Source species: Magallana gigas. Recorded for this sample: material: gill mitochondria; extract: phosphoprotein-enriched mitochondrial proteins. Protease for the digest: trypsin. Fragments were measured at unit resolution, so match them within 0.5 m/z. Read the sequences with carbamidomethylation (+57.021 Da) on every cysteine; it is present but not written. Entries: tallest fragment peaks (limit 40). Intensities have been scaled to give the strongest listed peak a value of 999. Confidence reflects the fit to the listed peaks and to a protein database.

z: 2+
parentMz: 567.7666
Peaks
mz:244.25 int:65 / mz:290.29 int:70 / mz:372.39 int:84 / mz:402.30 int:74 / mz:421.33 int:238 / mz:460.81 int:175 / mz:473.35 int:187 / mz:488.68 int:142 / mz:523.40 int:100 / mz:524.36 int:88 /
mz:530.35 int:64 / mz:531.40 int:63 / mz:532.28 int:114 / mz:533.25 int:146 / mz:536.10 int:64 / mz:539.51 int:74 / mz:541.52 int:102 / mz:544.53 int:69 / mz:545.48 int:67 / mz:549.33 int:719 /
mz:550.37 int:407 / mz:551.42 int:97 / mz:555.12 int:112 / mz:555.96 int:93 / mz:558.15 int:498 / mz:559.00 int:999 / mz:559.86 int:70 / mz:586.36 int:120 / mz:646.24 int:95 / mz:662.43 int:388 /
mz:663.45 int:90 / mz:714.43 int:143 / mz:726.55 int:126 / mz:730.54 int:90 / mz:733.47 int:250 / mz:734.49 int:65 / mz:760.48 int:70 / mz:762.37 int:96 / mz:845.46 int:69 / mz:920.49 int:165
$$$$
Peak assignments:
mz,ion
290.29,y2+
421.33,y3+
549.33,y4+
662.43,y5+
733.47,y6+
402.30,b4+
473.35,b5+
586.36,b6+
714.43,b7+
845.46,b8+
532.28,y4-NH3+ or y9++
559.00,prec-H2O++
663.45,y5+ isotope
734.49,y6+ isotope
Peptide call: ASDQALQMDR [secure]
Formula: C44H75N15O18S | Precursor mass error: +4.5 ppm | Explained intensity: 52% | Bonds covered: 5 of 9 | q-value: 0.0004 | Measured neutral mass: 1133.519 Da